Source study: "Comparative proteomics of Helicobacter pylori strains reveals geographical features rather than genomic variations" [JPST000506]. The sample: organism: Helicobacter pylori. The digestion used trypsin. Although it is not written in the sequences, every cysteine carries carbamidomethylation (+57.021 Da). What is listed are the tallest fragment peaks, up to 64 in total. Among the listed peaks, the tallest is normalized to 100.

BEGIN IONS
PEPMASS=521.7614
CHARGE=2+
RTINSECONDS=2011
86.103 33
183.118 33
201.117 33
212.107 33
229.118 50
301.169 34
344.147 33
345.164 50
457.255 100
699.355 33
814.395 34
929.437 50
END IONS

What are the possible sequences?
LDDLEPNAR [99%]

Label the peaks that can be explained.
b2 (229.118), b3 (344.147), y4 (457.255), y8 (929.437)

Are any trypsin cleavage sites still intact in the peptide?
None were missed.

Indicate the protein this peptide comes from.
Adenylosuccinate synthetase (purA, Q9ZMI1, Helicobacter pylori), residues 374 to 382.

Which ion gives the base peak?
The peak at m/z 457.255 is the ion y4, which here means the last 4 residues (PNAR), charge 1+.

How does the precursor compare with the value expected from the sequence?
The calculated m/z is 521.7618, so the error is -0.8 ppm.